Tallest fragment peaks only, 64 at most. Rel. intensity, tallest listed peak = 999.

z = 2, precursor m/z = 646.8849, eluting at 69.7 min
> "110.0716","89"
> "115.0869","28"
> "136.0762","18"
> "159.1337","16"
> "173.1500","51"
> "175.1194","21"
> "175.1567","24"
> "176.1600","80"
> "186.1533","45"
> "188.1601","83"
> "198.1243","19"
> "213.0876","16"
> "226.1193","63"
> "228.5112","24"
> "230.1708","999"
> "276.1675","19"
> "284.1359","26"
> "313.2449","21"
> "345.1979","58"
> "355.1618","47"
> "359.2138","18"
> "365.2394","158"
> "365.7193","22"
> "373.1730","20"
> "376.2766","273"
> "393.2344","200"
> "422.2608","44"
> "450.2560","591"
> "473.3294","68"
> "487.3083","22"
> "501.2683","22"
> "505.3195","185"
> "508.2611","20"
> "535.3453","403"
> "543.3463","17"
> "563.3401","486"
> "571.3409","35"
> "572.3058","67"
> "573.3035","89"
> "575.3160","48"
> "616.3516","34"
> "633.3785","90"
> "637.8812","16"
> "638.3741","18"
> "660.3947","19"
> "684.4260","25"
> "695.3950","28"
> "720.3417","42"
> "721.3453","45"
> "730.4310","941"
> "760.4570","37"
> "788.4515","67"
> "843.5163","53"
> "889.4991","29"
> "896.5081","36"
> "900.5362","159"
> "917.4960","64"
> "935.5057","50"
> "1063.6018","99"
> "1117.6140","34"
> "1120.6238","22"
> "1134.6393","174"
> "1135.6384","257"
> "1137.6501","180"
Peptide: (tmt)-YGLPQEK(tmt)
Estimated confidence: very high, 99%
Runners-up: -
PTMs: a TMT 6/10/11-plex tag on the N-terminus and a TMT 6/10/11-plex tag on K7
Molecular formula: C54[13C]8H99N11[15N]2O16
Precursor mass error: +0.8 ppm
Intensity explained: 72%
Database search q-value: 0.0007
Protein match: Nascent polypeptide-associated complex subunit beta-1 (EGD1, Q02642)
Protein positions: 91-97
Annotated peaks: 136.0762 [Y immonium], 198.1243 [internal PQ-28], 226.1193 [internal PQ], 230.1708 [cleaved tag], 355.1618 [internal PQE], 365.2394 [a_1], 365.7193 [y_4^2+], 376.2766 [y_1], 393.2344 [b_1], 422.2608 [y_5^2+], 450.2560 [b_2], 487.3083 [y_2-18], 505.3195 [y_2], 535.3453 [a_3], 563.3401 [b_3], 616.3516 [y_3-17], 633.3785 [y_3], 637.8812 [parent-18^2+], 638.3741 [parent-17^2+], 660.3947 [b_4], 730.4310 [y_4], 760.4570 [a_5], 788.4515 [b_5], 843.5163 [y_5], 889.4991 [a_6], 900.5362 [y_6], 917.4960 [b_6]

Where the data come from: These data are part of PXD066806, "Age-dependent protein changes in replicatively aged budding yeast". Source organism: Saccharomyces cerevisiae. Sample conditions: strain: BY4743 (diploid); material: isolated nuclei. Proteolytic enzyme: trypsin. Data acquired on Q Exactive.